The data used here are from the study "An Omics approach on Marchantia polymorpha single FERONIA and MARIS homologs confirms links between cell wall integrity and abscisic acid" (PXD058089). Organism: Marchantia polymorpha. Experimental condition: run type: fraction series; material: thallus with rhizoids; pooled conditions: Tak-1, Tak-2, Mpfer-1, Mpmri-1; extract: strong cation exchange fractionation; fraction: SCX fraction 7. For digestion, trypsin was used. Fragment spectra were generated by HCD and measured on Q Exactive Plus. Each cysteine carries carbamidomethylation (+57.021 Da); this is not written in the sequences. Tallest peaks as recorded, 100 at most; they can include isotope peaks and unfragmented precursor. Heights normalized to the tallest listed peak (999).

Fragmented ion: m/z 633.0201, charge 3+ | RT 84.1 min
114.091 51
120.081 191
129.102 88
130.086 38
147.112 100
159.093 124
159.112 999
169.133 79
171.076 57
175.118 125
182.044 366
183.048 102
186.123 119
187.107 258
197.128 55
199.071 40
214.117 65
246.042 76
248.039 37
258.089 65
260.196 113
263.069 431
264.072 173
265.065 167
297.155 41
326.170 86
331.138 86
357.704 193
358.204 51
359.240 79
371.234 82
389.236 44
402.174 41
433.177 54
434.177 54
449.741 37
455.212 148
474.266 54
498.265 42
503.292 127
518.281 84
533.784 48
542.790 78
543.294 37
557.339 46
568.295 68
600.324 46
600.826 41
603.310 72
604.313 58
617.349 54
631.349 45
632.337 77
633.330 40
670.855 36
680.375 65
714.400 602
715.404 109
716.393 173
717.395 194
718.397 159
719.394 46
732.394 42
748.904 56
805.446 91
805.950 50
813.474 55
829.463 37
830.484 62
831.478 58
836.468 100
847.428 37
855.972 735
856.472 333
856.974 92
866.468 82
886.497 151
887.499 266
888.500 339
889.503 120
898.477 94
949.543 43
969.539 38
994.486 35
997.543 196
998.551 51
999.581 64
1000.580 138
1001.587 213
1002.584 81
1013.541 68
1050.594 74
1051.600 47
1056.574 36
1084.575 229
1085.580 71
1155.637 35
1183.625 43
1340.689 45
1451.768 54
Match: SVTLRPPDFAVPVEELK (confident)
Elemental formula: C87H141N21O26
Theoretical neutral mass: 1896.0357 Da
Error: +1.5 ppm
Matched intensity: 48%
Protein: Aminotransferase class I/classII large domain-containing protein (AXG93_3253s1180, A0A176WRZ8)
Protein's organism: Marchantia polymorpha
Residues the ladder does not order: S1-V2, P6-D8
Assignments: Imm-F (120.08), y1-H2O (129.10), y1-NH3 (130.09), y1 (147.11), a2 (159.11), VP-CO internal (169.13), b2 (187.11), VP internal (197.13), y2 (260.20), PVE internal (326.17), y6^2 (357.70), y6^2+i (358.20), y3 (389.24), PVEE internal (455.21), b9-H2O^2 (498.27), y4 (518.28), b10-H2O^2 (533.78), b10^2 (542.79), b10^2+i (543.29), b5 (557.34), PVEEL internal (568.30), y5-NH3 (600.32), y5 (617.35), y12^2 (670.86), y6 (714.40), y6+i (715.40), y13^2 (748.90), y14^2 (805.45), y14^2+i (805.95), y7 (813.47), y15^2 (855.97), y15^2+i (856.47), y15^2+2i (856.97), b8 (866.47), b9 (1013.54), a10 (1056.57), b10 (1084.58), b10+i (1085.58), y12 (1340.69)